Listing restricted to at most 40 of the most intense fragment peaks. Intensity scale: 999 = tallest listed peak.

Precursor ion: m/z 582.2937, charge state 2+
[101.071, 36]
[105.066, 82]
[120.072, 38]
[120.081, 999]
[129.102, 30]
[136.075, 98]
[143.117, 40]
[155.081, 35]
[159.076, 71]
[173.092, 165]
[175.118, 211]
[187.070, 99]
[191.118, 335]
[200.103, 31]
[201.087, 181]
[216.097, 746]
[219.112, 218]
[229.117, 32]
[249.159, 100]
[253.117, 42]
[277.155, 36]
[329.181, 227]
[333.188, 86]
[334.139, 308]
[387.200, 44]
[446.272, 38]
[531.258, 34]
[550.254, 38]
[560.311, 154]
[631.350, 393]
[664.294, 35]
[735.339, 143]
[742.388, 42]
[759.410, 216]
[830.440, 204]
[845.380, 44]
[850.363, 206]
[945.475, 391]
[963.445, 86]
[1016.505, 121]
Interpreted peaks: y1 +R (175.118), y3 +SA (333.188), y4 +I (446.272), y5 +N (560.311), y6 +A (631.350), y7 +Q (759.410), y8 +A (830.440), y9 +D (945.475), y10 +A (1016.505), b2 +FA (219.112), b3 +D (334.139), y7-NH3 (742.388), a2 (191.118), int(SA) (159.076), int(AD) (187.070), int(AQ) (200.103), Q immonium (101.071), F immonium (120.081)
Suggested sequence: FADAQANISAR
Conf.: confident
Mods: none; Calculated mass: 1162.5731 Da; Mass error: -0.2 ppm; Share of listed intensity explained: 61%; Backbone bonds with an ion: 9 of 10; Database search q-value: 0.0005

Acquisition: Peptides were produced with trypsin as the protease. Acquisition was done on Q Exactive.